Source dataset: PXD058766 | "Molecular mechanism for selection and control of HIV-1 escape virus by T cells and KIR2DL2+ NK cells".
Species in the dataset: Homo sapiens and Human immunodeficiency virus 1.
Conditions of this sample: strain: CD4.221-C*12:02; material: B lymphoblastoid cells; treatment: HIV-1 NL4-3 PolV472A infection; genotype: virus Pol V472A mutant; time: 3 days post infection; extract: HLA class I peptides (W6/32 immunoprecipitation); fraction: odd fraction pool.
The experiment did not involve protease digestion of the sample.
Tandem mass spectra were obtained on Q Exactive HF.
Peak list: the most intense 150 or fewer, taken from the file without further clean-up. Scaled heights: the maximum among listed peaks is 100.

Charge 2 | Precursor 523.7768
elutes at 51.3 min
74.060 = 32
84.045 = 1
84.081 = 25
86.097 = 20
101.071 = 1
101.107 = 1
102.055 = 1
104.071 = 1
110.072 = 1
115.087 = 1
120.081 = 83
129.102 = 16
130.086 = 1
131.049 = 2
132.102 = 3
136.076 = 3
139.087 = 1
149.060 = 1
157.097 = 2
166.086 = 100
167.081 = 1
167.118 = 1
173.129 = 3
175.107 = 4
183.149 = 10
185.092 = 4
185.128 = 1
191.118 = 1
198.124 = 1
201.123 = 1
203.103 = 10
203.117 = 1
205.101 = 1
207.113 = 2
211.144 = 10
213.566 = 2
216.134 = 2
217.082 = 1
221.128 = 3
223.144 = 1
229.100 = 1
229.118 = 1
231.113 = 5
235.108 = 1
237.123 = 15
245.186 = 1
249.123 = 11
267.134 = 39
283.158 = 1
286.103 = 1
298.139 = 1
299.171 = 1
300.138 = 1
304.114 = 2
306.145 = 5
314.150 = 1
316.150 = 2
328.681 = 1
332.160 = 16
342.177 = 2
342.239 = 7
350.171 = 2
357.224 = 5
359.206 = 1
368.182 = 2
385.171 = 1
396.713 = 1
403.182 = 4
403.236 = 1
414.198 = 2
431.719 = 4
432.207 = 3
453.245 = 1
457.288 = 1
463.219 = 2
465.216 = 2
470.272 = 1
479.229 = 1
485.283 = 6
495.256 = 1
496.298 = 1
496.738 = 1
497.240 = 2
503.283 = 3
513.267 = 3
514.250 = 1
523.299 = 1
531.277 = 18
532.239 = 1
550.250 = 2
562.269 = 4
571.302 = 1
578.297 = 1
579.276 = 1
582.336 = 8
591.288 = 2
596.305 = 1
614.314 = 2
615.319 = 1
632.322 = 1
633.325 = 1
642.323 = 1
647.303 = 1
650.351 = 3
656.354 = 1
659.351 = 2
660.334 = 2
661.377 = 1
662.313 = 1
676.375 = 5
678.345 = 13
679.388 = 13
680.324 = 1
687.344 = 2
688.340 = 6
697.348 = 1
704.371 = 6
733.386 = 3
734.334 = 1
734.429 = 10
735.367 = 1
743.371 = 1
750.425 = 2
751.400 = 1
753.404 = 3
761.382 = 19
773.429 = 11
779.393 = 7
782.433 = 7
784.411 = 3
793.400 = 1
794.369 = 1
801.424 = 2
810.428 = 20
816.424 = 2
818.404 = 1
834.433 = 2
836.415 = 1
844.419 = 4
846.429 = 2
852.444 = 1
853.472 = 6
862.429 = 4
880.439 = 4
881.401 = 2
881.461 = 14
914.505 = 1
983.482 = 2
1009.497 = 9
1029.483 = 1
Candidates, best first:
1. SLRQPPMAF, very high
Formula: C47H75N13O12S; Monoisotopic mass: 1045.5379 Da; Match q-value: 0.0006; Observed mass: 1045.539 Da
Annotated peaks: y1+ +F at 166.086, y2+ +A at 237.123, y4+ +PM at 465.216, y5+ +P at 562.269, y7+ +RQ at 846.429, b2+ +SL at 201.123, b3+ +R at 357.224, b4+ +Q at 485.283, b5+ +P at 582.336, b6+ +P at 679.388, b7+ +M at 810.428, b8+ +A at 881.461, b5-NH3++ at 283.158, b6-H2O+ at 661.377, b7-NH3+ at 793.400, b7-H2O++ at 396.713, a2+ at 173.129, a4+ at 457.288, a7+ at 782.433, a8+ at 853.472, int. PM at 229.100, int. PMA at 300.138, imm Q-NH3 at 84.045, imm L/I at 86.097, imm Q at 101.071, imm F at 120.081
Probable co-eluting peptide: KSSEVFTTF, charge 2, m/z 523.26; its peaks: b2+ at 216.134, y2+ at 267.134, y3+ at 368.182, b4+ at 432.207, b5+ at 531.277, y5+ at 614.314, b6+ at 678.345, b7+ at 779.393, b8+ at 880.439